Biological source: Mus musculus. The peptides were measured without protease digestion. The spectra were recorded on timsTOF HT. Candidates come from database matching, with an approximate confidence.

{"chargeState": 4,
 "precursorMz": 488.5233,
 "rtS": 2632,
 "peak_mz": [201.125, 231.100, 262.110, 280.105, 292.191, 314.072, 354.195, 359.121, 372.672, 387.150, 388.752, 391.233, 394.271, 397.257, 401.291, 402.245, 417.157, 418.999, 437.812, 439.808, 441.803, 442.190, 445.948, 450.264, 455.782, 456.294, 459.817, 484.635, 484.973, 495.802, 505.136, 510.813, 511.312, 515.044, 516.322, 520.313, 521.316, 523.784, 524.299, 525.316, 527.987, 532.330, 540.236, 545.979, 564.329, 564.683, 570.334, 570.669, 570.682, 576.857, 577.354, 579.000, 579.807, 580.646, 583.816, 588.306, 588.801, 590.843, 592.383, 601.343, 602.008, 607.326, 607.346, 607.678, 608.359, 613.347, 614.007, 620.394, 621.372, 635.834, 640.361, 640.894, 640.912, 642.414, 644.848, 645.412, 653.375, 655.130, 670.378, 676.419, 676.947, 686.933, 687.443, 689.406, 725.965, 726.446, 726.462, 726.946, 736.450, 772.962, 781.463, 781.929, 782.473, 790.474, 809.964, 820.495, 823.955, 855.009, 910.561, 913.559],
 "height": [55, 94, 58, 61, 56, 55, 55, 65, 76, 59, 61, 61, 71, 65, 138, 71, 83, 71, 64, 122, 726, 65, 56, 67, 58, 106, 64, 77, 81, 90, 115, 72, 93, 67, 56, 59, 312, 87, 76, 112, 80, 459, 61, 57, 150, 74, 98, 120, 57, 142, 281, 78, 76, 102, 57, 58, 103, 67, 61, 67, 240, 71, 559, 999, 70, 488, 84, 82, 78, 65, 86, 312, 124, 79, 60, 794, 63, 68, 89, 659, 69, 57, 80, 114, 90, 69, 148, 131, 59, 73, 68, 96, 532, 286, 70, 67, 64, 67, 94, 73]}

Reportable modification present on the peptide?
Yes, it is modified: acetylation on the N-terminus.

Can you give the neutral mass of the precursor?
1950.064 Da [(m/z − 1.00728) × 4].

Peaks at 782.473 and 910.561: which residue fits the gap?
Observed difference: 128.088. Matching residue: lysine (K). Residue mass: 128.095.

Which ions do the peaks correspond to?
401.291 y3 | 455.782 y7++ | 511.312 y8-H2O++ | 520.313 y8++ | 532.330 y4 | 570.334 y14+++ | 570.669 y14+++ M+1 | 576.857 y9++ | 613.347 y15+++ | 640.894 y10++ | 645.412 y5 | 676.419 y11++ | 781.463 y13-H2O++ | 782.473 y6 | 790.474 y13++ | 855.009 y14++ | 910.561 y7

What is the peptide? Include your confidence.
[Acetyl]-AEEEVAKLEKHLMLLR
Estimated confidence: 99%

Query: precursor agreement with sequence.
The theoretical m/z is 488.5225, which gives an error of +1.7 ppm.

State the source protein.
Rabankyrin-5 (Ankfy1, Q810B6), residues 2 to 17.